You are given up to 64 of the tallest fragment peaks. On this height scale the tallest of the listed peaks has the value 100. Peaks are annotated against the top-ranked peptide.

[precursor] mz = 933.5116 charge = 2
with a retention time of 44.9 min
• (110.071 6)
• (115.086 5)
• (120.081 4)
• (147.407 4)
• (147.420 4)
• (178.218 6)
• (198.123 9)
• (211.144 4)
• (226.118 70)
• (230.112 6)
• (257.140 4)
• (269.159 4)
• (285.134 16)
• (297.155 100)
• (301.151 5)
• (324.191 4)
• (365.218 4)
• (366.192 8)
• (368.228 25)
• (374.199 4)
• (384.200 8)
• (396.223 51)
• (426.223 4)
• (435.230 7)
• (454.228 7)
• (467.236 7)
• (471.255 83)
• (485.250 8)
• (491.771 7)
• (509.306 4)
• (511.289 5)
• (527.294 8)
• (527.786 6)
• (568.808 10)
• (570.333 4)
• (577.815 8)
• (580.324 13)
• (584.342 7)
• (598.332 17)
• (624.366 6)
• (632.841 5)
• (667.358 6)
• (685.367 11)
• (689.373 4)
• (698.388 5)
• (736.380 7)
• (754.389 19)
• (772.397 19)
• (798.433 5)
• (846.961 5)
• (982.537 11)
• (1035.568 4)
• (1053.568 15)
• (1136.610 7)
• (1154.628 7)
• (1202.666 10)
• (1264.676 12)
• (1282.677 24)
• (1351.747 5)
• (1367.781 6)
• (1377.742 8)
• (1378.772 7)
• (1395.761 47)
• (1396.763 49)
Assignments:
110.071: immonium H
120.081: immonium F
198.123: internal PQ-CO
211.144: internal PL
226.118: internal PQ
230.112: internal TQ
257.140: a2
285.134: b2
297.155: internal PQA
301.151: internal ATQ
366.192: b3-H2O
374.199: y4
384.200: b3
396.223: internal PQAV
454.228: y5-NH3
467.236: b4-H2O
471.255: y5
485.250: b4
491.771: b9^2
511.289: internal PLATQ
527.294: b10^2
527.786: b10^2 isotope
568.808: b11-H2O^2
570.333: a5
577.815: b11^2
580.324: b5-H2O
584.342: y6
598.332: b5
624.366: internal PLATQI
632.841: b12-H2O^2
667.358: b6-H2O
685.367: b6
689.373: b13-H2O^2
698.388: b13^2
754.389: b7-H2O
772.397: b7
982.537: b9
1035.568: b10-H2O
1053.568: b10
1136.610: b11-H2O
1154.628: b11
1264.676: b12-H2O
1282.677: b12
1367.781: a13
1377.742: b13-H2O
1395.761: b13
1396.763: b13 isotope
Assignment: HFVTISSPLATQIPQAVG (99%)
Elemental formula: C85H136N22O25 | Theoretical neutral mass: 1865.0047 Da | Precursor mass error: +2.1 ppm | Explained intensity: 87% | Bond coverage: 12 of 17 | Observed mass: 1865.009 Da

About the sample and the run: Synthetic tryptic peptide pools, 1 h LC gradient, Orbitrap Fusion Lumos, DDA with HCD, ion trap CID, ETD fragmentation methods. The sample: run type: standard; material: synthetic tryptic peptide pool. The method of fragmentation was HCD. Origin: chemical peptide synthesis.